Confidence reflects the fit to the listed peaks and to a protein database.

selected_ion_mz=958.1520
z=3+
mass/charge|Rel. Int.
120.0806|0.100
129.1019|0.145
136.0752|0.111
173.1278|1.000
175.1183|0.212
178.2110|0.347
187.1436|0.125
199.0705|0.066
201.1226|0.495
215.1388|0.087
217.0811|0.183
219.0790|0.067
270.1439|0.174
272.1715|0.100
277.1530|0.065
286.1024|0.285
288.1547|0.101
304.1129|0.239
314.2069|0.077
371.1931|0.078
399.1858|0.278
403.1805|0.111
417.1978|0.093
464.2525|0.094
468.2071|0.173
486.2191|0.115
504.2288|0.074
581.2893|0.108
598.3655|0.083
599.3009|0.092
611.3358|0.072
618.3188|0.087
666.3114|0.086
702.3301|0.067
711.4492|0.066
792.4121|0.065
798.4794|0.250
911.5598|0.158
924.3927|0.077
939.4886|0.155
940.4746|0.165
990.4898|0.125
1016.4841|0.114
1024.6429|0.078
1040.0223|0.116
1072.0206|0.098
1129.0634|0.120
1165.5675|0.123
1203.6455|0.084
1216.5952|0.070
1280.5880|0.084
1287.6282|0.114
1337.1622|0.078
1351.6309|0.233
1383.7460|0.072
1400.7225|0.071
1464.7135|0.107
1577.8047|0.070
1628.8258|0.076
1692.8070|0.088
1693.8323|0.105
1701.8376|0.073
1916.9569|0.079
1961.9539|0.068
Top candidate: SISESILYSSIDLLADKLEESDKM[Oxidation]AV (secure, 99%)
Formula: C124H206N28O47S
Calculated mass: 2871.4311 Da
Matched intensity: 62%
Backbone bonds with an ion: 15 of 25
Stretches of unproven order: S1-I2, S9-I11, K17-L18, S21-D22, K23-V26
Annotated peaks: 464.2525: y(4) | 666.3114: y(6) | 924.3927: y(8) | 1165.5675: y(10) | 1280.5880: y(11) | 1351.6309: y(12) | 1464.7135: y(13) | 1577.8047: y(14) | 1692.8070: y(15) | 990.4898: y(18)^2 | 1072.0206: y(19)^2 | 201.1226: b(2) | 288.1547: b(3) | 417.1978: b(4) | 504.2288: b(5) | 1216.5952: y(11)-64 | 1287.6282: y(12)-64 | 1400.7225: y(13)-64 | 1628.8258: y(15)-64 | 1961.9539: y(18)-18 | 1040.0223: y(19)-64^2 | 270.1439: b(3)-18 | 399.1858: b(4)-18 | 486.2191: b(5)-18 | 599.3009: b(6)-18 | 173.1278: a(2) | 199.0705: internal SE-18 | 217.0811: internal SE | 219.0790: internal M[Oxidation]A | 277.1530: internal LY | 286.1024: internal SES-18 | 304.1129: internal SES | 314.2069: internal SIL | 403.1805: internal SSID | 136.0752: immonium Y | 1693.8323: y(15) M+1

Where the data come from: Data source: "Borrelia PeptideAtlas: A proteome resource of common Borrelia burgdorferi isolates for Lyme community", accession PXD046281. Species sampled: Borreliella burgdorferi. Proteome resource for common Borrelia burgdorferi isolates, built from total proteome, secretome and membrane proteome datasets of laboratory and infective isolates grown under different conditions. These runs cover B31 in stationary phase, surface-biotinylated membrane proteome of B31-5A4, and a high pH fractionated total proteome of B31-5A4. Sample conditions: run type: fraction series; strain: B31-5A4; extract: total proteome, high pH reversed-phase fractionation; fraction: fraction 3.